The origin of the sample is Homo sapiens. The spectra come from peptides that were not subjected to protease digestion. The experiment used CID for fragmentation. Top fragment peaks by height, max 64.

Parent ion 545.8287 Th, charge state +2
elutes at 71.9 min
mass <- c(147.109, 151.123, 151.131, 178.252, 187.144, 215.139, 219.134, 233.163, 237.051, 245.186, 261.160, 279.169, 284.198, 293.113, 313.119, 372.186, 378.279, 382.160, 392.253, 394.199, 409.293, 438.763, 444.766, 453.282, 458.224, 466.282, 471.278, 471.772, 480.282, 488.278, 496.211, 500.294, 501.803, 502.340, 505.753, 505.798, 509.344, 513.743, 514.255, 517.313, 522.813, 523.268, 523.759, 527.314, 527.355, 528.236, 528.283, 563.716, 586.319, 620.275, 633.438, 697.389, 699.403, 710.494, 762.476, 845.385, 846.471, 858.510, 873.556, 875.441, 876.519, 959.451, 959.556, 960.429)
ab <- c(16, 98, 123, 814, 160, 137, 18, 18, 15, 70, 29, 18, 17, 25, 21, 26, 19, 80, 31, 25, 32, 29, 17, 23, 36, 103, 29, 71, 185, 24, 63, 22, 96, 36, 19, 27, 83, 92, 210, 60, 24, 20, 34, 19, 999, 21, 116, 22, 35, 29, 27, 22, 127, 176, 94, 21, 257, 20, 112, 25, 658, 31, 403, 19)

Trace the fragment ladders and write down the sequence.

Taking the precursor at m/z 545.8287 with its charge of 2+, we get a neutral mass of 1089.643 Da.

We read the y series from the C-terminus, starting from water plus a proton (19.018):
y2 245.186: +226.168 = a gap consistent with L/I + L/I
y3 392.253: +147.067 = F
y5 633.438: +241.185 = a mass that would fit K + L/I
y6 762.476: +129.038 = E
y7 876.519: +114.043 = N
Gap between the last y ion and the whole peptide (MH+): 214.13 = a mass that would fit L/I + T

From a start of one proton (1.007), the b ions read from the N-terminal end:
b2 215.139: +214.132 = a mass that would fit L/I + T
b4 458.224: +243.085 = a mass that would fit D + Q, or E + N, or G + W
b5 586.319: +128.095 = K
b6 699.403: +113.084 = L/I
b7 846.471: +147.068 = F
b8 959.556: +113.085 = L/I
Beyond the last b ion, up to the whole peptide (MH+, less water): 113.08 = L/I

Sequence with mass gaps: <gap 214.132>NEKLFLL. Leu and Ile weigh the same, so both are written L.

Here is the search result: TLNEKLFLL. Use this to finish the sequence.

214.132 Da is TL, whose residues add up to 214.132.
Calculated mass 1089.643 Da; observed 1089.643 Da.

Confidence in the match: near certain, 99%
Assigned peaks:
  187.144 a2
  215.139 b2
  245.186 y2
  372.186 int(NEK)
  392.253 y3
  438.763 y7^2
  458.224 b4
  471.278 b8-H2O^2
  471.772 b8-NH3^2
  480.282 b8^2
  502.340 int(KLFL)
  586.319 b5
  633.438 y5
  699.403 b6
  762.476 y6
  846.471 b7
  858.510 y7-H2O
  876.519 y7
  959.556 b8